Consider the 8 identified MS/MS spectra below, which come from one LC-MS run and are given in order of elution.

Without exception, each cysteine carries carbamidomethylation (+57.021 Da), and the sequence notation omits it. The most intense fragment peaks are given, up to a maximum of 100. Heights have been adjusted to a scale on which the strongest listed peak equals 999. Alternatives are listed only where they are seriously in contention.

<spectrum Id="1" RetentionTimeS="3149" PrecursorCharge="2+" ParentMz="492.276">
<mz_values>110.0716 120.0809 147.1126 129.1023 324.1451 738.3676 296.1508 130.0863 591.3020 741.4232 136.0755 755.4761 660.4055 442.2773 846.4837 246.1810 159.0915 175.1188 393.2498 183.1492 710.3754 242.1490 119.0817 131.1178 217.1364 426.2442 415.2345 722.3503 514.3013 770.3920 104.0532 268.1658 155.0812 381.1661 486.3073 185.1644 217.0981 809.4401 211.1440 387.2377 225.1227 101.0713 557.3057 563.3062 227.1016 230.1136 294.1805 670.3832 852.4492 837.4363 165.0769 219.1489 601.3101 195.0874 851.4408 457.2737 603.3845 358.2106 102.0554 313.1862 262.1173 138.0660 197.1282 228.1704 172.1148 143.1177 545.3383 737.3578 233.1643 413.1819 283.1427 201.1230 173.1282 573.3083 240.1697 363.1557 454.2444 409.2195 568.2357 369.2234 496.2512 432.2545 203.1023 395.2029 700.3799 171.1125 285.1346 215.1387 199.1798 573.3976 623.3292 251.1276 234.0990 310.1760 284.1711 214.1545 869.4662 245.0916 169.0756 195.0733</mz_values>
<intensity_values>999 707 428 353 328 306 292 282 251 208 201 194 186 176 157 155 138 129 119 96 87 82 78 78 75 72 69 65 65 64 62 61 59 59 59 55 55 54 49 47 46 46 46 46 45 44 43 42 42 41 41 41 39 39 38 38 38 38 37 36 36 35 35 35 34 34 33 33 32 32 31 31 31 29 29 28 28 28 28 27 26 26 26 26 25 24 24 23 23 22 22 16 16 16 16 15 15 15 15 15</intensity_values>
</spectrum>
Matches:
1. HWGPIFVK, 99%
Theoretical neutral mass: 982.5389 Da | Backbone bonds with an ion: 6 of 7 | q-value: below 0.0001 | Organism: Homo sapiens
Peak identities: 147.1126 is y1 | 246.1810 is y2 | 393.2498 is y3 | 603.3845 is y5 | 660.4055 is y6 | 846.4837 is y7 | 324.1451 is b2 | 381.1661 is b3 | 591.3020 is b5 | 296.1508 is b5^2 | 738.3676 is b6 | 837.4363 is b7 | 129.1023 is y1-H2O | 130.0863 is y1-NH3 | 228.1704 is y2-H2O | 415.2345 is y7-NH3^2 | 363.1557 is b3-H2O | 563.3062 is a5 | 710.3754 is a6 | 809.4401 is a7 | 155.0812 is internal-GP | 183.1492 is internal-PI-CO | 211.1440 is internal-PI | 268.1658 is internal-GPI | 358.2106 is internal-PIF | 454.2444 is internal-WGPI | 110.0716 is Imm-H | 120.0809 is Imm-F | 159.0915 is Imm-W

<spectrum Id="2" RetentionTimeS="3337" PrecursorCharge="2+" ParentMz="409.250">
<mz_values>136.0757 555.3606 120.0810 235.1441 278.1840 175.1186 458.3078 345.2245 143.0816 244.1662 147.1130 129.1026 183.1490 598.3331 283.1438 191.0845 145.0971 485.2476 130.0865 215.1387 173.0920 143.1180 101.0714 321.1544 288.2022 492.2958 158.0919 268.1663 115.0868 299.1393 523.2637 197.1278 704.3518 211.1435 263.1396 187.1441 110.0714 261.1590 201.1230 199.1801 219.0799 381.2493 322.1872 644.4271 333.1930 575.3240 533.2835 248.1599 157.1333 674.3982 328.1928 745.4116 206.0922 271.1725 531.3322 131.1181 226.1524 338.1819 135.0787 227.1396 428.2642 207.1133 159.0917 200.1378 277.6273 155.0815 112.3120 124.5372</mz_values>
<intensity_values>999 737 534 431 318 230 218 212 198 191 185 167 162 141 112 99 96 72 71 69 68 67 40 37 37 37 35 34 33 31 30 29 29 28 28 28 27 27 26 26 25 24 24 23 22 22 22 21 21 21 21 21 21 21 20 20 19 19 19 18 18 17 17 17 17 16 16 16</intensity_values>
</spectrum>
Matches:
1. VYPLGLR, 98%
Theoretical neutral mass: 816.4858 Da | Backbone bonds with an ion: 5 of 6 | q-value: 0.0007 | Organism: Homo sapiens
Peak identities: 175.1186 is y1 | 288.2022 is y2 | 345.2245 is y3 | 458.3078 is y4 | 555.3606 is y5 | 278.1840 is y5^2 | 263.1396 is b2 | 158.0919 is y1-NH3 | 271.1725 is y2-NH3 | 235.1441 is a2 | 183.1490 is internal-PL-CO | 211.1435 is internal-PL | 268.1663 is internal-PLG | 381.2493 is internal-PLGL | 136.0757 is Imm-Y

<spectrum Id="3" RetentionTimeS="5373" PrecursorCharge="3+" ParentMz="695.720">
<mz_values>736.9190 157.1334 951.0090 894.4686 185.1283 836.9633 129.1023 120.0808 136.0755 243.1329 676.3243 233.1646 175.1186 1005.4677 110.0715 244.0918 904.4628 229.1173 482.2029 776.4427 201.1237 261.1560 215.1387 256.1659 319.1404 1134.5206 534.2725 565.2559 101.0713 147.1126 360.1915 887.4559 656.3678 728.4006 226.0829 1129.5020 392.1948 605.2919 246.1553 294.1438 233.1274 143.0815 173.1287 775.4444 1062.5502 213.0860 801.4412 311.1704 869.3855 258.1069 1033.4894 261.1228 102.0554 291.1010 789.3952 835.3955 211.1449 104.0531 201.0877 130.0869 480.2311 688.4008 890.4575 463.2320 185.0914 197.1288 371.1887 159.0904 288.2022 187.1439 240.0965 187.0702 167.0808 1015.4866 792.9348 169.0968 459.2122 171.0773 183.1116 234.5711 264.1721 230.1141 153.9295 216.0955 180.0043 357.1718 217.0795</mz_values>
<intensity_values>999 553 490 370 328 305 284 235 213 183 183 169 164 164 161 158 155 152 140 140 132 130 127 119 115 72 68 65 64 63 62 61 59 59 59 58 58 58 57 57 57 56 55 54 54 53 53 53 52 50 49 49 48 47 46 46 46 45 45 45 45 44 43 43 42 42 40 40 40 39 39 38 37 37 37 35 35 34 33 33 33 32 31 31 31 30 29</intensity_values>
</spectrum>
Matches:
1. AILDAEPGPRPALQPSPSIR, 90%
Theoretical neutral mass: 2084.1378 Da | Backbone bonds with an ion: 9 of 19 | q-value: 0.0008 | Organism: Homo sapiens
Peak identities: 175.1186 is y1 | 288.2022 is y2 | 656.3678 is y6 | 688.4008 is y13^2 | 736.9190 is y14^2 | 801.4412 is y15^2 | 836.9633 is y16^2 | 894.4686 is y17^2 | 951.0090 is y18^2 | 185.1283 is b2 | 728.4006 is y14-NH3^2 | 792.9348 is y15-NH3^2 | 890.4575 is b18-H2O^2 | 157.1334 is a2 | 101.0713 is Imm-Q | 102.0554 is Imm-E

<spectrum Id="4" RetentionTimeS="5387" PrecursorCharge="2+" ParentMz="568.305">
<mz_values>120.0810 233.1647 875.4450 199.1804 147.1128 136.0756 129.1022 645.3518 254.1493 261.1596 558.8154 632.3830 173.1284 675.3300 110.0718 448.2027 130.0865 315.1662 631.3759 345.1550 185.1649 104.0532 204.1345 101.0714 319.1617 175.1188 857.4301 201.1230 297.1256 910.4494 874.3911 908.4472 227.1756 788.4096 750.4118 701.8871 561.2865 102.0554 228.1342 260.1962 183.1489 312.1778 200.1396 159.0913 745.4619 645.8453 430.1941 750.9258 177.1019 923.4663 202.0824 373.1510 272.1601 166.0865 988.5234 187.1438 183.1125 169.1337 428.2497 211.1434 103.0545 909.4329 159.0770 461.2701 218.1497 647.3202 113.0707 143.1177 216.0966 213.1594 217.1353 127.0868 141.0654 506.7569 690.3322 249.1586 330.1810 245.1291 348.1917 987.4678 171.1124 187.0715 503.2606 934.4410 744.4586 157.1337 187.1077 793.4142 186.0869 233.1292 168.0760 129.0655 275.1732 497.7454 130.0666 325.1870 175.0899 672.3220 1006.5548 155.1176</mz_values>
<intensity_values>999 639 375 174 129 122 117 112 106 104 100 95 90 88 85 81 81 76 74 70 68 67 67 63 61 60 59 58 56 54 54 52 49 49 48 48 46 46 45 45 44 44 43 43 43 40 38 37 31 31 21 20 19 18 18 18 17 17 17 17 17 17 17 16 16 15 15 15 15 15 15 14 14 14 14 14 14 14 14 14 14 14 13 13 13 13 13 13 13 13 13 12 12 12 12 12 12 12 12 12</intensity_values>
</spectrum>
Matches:
1. FISLNIEDGK, 99%
Theoretical neutral mass: 1134.5921 Da | Backbone bonds with an ion: 9 of 9 | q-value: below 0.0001 | Organism: Homo sapiens
Peak identities: 147.1128 is y1 | 204.1345 is y2 | 319.1617 is y3 | 448.2027 is y4 | 561.2865 is y5 | 675.3300 is y6 | 788.4096 is y7 | 875.4450 is y8 | 988.5234 is y9 | 261.1596 is b2 | 348.1917 is b3 | 461.2701 is b4 | 129.1022 is y1-H2O | 130.0865 is y1-NH3 | 187.1077 is y2-NH3 | 430.1941 is y4-H2O | 857.4301 is y8-H2O | 330.1810 is b3-H2O | 233.1647 is a2 | 173.1284 is internal-IS-CO | 183.1125 is internal-IS-H2O | 200.1396 is internal-LN-CO | 201.1230 is internal-IS | 228.1342 is internal-LN | 315.1662 is internal-SLN | 428.2497 is internal-ISLN | 102.0554 is Imm-E | 120.0810 is Imm-F

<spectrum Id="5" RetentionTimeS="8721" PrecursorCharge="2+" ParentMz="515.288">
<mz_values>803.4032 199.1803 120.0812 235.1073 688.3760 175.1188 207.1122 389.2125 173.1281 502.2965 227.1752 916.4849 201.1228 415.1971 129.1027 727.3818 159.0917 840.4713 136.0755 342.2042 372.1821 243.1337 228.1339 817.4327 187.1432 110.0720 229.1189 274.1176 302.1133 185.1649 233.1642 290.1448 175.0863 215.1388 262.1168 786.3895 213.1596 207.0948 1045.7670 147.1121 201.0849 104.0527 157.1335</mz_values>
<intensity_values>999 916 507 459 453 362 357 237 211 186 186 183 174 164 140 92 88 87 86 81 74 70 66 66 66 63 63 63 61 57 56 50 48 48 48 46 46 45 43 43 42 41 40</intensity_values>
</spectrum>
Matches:
1. LLDWLVDR, 99%
Theoretical neutral mass: 1028.5655 Da | Backbone bonds with an ion: 7 of 7 | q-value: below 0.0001 | Organism: Homo sapiens
Peak identities: 175.1188 is y1 | 290.1448 is y2 | 389.2125 is y3 | 502.2965 is y4 | 688.3760 is y5 | 803.4032 is y6 | 916.4849 is y7 | 227.1752 is b2 | 342.2042 is b3 | 372.1821 is y3-NH3 | 199.1803 is a2 | 185.1649 is internal-LV-CO | 201.1228 is internal-LD-CO | 213.1596 is internal-LV | 229.1189 is internal-LD | 274.1176 is internal-DW-CO | 302.1133 is internal-DW | 415.1971 is internal-LDW | 159.0917 is Imm-W

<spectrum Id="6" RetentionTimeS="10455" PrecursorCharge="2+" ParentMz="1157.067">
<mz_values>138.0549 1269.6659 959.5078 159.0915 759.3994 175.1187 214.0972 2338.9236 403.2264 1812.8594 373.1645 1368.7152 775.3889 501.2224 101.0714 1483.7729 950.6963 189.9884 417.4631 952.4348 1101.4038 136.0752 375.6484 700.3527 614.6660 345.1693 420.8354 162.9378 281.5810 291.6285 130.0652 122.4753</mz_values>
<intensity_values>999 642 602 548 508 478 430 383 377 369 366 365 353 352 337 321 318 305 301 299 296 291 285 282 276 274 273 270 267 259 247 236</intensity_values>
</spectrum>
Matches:
1. WWQSQNDVNPVSLQLDLDR, 90%
Theoretical neutral mass: 2312.1186 Da | Backbone bonds with an ion: 8 of 18 | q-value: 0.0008 | Organism: Homo sapiens
Peak identities: 175.1187 is y1 | 403.2264 is y3 | 759.3994 is y6 | 959.5078 is y8 | 1269.6659 is y11 | 1483.7729 is y13 | 373.1645 is b2 | 501.2224 is b3 | 345.1693 is a2 | 101.0714 is Imm-Q | 159.0915 is Imm-W

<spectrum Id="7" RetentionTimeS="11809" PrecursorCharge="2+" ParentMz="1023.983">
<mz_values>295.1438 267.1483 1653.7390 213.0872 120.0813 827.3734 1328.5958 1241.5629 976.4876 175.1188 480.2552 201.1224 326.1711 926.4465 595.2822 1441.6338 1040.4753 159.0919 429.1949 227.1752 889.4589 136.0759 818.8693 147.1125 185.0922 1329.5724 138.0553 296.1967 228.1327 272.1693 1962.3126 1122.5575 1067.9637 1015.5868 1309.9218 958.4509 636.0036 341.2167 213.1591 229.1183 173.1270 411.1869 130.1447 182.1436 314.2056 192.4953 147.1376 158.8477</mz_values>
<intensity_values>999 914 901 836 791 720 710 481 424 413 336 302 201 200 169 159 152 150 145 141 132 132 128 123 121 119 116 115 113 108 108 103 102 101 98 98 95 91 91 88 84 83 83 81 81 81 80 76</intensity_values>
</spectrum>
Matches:
1. FFVPDISNSNSMIDAFSR, 99%
Theoretical neutral mass: 2045.9517 Da | Backbone bonds with an ion: 9 of 17 | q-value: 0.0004 | Organism: Homo sapiens
Peak identities: 175.1188 is y1 | 480.2552 is y4 | 595.2822 is y5 | 926.4465 is y8 | 1040.4753 is y9 | 1241.5629 is y11 | 1328.5958 is y12 | 1653.7390 is y15 | 827.3734 is y15^2 | 295.1438 is b2 | 818.8693 is y15-NH3^2 | 267.1483 is a2 | 173.1270 is internal-IS-CO | 185.0922 is internal-PD-CO | 201.1224 is internal-IS | 213.0872 is internal-PD | 229.1183 is internal-DI | 326.1711 is internal-PDI | 120.0813 is Imm-F

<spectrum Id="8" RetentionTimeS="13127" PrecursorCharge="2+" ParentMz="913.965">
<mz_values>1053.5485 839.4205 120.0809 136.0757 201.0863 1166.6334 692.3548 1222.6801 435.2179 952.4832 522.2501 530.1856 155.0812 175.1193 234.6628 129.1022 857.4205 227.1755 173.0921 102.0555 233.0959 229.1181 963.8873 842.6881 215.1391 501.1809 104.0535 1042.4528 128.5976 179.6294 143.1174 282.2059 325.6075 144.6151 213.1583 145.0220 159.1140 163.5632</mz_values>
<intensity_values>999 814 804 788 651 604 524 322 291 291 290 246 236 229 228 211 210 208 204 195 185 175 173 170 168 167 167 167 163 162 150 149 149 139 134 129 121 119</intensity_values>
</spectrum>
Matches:
1. EAMTDIITLFGLSSNSK, 90%
Theoretical neutral mass: 1825.9132 Da | Backbone bonds with an ion: 7 of 16 | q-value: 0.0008 | Organism: Homo sapiens
Peak identities: 435.2179 is y4 | 522.2501 is y5 | 692.3548 is y7 | 839.4205 is y8 | 1053.5485 is y10 | 1166.6334 is y11 | 201.0863 is b2 | 129.1022 is y1-H2O | 530.1856 is b5-H2O | 102.0555 is a1 | 173.0921 is a2 | 215.1391 is internal-IT | 227.1755 is internal-II | 229.1181 is internal-DI | 233.0959 is internal-MT | 104.0535 is Imm-M | 120.0809 is Imm-F

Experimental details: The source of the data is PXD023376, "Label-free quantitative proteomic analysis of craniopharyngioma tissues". Sampled organism(s): Homo sapiens. The sample: material: tumor tissue; clinical group: papillary craniopharyngioma. For digestion, trypsin was used. Acquisition details: instrument Q Exactive Plus, fragmentation HCD.